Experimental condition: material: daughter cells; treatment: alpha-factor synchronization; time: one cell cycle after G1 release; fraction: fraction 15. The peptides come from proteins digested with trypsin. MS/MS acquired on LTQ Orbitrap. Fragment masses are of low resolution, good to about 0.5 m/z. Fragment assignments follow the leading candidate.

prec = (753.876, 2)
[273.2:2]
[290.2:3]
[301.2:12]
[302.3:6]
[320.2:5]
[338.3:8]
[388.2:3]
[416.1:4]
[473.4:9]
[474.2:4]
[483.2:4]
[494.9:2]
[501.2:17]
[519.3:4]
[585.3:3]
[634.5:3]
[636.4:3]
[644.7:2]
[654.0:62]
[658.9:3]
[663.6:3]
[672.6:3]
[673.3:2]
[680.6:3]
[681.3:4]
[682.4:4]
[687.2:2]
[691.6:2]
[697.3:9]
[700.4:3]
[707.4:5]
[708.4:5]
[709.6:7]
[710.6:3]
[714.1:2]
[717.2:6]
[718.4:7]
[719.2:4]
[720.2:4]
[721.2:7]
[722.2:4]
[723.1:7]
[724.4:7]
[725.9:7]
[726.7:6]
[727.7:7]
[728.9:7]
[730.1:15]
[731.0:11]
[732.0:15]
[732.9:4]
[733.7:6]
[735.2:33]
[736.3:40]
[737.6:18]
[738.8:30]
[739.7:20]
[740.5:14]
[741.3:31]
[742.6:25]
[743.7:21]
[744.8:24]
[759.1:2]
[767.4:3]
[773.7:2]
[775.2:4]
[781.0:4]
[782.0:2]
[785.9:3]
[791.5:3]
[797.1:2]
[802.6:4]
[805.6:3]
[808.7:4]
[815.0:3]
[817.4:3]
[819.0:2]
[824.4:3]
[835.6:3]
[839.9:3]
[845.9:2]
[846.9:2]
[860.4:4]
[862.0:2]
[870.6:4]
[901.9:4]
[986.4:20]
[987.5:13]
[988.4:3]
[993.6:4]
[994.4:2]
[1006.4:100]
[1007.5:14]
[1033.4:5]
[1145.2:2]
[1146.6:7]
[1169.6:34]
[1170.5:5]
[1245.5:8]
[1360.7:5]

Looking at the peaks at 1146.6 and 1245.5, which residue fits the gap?
Difference 98.9, in line with valine (V) (residue mass 99.1).

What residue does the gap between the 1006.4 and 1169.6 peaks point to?
Gap 163.2: tyrosine (Y), residue mass 163.1.

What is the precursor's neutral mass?
It is 1505.737 Da, since (m/z − 1.00728) × 2 gives that value.

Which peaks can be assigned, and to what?
y8 = 1006.4; y9 = 1169.6; y10 2+ = 654.0; y11 2+ = 697.3; b3 = 338.3; b4 = 501.2; b8 = 1033.4; b9 = 1146.6; b10 = 1245.5; b11 = 1360.7; b3-H2O = 320.2; b4-H2O = 483.2; b6-H2O = 708.4; a4 = 473.4; parent-H2O 2+ = 744.8; y8 isotope = 1007.5; y9 isotope = 1170.5

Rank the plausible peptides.
ISHYPQC[Carbamidomethyl]FIVDK
Conf.: 99%

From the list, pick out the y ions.
y8, y9, y10 and y11.

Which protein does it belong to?
tRNA (guanine-N(7)-)-methyltransferase non-catalytic subunit TRM82 (TRM82, Q03774), residues 224 to 235.

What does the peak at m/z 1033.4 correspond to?
m/z 1033.4 corresponds to b8, i.e. the first 8 residues (ISHYPQCF), charge 1+.